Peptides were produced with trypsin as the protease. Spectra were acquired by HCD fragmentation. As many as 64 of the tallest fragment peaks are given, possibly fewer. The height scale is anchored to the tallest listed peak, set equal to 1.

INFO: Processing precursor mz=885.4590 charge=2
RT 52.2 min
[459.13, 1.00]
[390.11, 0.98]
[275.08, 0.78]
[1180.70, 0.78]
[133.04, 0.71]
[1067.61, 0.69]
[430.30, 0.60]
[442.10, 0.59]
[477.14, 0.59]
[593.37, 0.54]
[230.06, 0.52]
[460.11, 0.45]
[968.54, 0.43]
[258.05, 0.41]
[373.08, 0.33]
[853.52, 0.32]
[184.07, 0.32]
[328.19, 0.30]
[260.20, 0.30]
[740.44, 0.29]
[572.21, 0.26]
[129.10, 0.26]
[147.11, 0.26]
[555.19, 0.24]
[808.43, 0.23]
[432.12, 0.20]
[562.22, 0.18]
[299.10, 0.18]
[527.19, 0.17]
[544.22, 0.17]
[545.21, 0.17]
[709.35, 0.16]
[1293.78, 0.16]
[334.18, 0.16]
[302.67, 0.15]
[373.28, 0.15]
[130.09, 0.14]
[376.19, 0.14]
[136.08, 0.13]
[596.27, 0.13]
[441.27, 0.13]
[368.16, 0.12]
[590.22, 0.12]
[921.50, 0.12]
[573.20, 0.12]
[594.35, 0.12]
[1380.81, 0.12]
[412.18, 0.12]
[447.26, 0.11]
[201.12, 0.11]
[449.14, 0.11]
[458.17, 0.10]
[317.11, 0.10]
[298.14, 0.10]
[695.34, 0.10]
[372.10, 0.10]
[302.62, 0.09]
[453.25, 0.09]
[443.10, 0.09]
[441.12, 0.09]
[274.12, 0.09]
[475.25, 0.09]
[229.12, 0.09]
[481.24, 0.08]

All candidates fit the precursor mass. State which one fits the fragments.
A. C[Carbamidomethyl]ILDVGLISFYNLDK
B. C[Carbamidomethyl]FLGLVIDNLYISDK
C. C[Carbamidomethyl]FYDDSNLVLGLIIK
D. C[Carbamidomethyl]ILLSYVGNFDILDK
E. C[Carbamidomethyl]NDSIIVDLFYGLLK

Candidate E.

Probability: 99%
Peaks accounted for: 129.10 (y1-H2O), 130.09 (y1-NH3), 133.04 (a1), 136.08 (Imm-Y), 147.11 (y1), 201.12 (internal-SI), 229.12 (internal-DL), 258.05 (b2-NH3), 260.20 (y2), 275.08 (b2), 299.10 (internal-NDS-H2O), 317.11 (internal-NDS), 328.19 (internal-IVD), 334.18 (internal-YGL), 368.16 (internal-FYG), 372.10 (b3-H2O), 373.08 (b3-NH3), 373.28 (y3), 376.19 (internal-DLF), 390.11 (b3), 430.30 (y4), 441.27 (internal-IIVD), 447.26 (internal-YGLL), 449.14 (a4), 459.13 (b4-H2O), 460.11 (b4-NH3), 475.25 (internal-VDLF), 477.14 (b4), 481.24 (internal-LFYG), 572.21 (b5-H2O), 573.20 (b5-NH3), 590.22 (b5), 593.37 (y5), 740.44 (y6), 853.52 (y7), 968.54 (y8), 1067.61 (y9), 1180.70 (y10), 1293.78 (y11), 1380.81 (y12)